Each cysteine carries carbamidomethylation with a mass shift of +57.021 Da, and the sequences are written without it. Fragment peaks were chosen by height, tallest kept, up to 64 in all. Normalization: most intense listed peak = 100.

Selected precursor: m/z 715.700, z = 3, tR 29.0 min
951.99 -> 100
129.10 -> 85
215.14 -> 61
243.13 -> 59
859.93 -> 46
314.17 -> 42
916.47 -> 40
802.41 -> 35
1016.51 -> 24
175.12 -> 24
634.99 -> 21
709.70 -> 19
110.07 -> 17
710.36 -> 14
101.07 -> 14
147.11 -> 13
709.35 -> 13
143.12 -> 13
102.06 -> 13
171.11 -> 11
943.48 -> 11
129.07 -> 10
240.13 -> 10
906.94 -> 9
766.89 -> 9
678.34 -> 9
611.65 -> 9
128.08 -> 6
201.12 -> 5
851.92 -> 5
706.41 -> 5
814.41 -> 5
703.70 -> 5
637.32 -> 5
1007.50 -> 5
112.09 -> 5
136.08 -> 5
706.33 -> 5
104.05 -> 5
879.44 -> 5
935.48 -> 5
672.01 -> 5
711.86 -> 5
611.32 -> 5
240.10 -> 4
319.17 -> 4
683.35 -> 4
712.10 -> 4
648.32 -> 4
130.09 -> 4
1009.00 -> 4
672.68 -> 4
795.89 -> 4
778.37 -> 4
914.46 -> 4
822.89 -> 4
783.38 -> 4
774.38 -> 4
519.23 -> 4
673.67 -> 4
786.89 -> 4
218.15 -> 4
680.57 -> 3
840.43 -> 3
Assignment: LEALDANSRKQEAEWKEK 99%
Modifications: none | Calculated monoisotopic mass: 2144.0862 Da | Intensity explained: 72% | Bonds covered: 8 of 17 | Precursor neutral mass: 2144.078 Da | Residues whose order the peaks leave open: N7-K16
Annotation:
imm. Q: 101.07
imm. E: 102.06
imm. R-17: 112.09
y1-18: 129.10
y1-17: 130.09
y1: 147.11
a2: 215.14
b2: 243.13
b3: 314.17
y15^3+: 611.32
y15^3+ M+1: 611.65
y16^3+: 634.99
b7-18: 709.35
precursor-18^3+: 709.70
y12^2+: 766.89
y13^2+: 802.41
y14^2+: 859.93
y15^2+: 916.47
b16^2+: 935.48
y16-17^2+: 943.48
y16^2+: 951.99
y17-18^2+: 1007.50
y17^2+: 1016.51

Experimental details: The sample under study is from Homo sapiens. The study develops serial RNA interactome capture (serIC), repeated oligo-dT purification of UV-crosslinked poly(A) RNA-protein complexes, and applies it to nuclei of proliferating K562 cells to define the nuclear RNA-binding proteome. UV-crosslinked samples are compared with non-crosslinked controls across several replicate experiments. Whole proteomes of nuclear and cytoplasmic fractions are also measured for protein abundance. K562 nuclei, UV-crosslinked (0.4 J/cm2) or not; serial poly(A) capture, RNase digestion; trypsin; direct injection or SAX pH fractions (or SCX for nuclear/cytoplasmic proteomes); nanoLC C18 180 min, Q Exactive Plus, DDA top12. Sample details: strain: K562; material: cytoplasmic fraction; extract: total protein; method: nanoLC-MS/MS Q Exactive Plus, data-dependent. Proteolysis was carried out with trypsin. The fragmentation method was HCD.